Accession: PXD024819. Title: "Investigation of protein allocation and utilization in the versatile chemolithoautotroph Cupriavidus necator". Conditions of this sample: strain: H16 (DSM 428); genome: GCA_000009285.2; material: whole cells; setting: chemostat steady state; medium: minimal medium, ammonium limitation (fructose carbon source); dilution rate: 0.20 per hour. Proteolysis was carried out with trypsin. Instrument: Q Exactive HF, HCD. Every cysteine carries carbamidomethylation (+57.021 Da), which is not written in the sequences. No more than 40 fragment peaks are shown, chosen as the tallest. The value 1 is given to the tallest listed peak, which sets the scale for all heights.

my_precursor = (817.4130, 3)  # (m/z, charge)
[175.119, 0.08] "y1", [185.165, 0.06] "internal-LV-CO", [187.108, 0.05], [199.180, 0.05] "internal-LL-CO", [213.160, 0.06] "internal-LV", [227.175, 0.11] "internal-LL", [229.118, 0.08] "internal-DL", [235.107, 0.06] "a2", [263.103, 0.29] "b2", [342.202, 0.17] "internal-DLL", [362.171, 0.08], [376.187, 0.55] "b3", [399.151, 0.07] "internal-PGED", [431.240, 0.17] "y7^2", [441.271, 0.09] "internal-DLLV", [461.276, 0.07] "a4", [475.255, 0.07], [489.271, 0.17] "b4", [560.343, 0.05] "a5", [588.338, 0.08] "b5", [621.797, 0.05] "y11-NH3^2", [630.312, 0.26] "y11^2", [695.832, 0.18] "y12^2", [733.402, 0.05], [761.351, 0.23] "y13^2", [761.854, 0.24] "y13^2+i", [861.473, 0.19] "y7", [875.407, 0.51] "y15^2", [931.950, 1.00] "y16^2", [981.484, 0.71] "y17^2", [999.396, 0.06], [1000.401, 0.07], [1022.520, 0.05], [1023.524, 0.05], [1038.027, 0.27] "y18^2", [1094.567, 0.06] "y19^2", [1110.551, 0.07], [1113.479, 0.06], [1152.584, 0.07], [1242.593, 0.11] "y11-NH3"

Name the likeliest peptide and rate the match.
FDLLVLDLMMPGEDGLSICRR
Confidence: 99%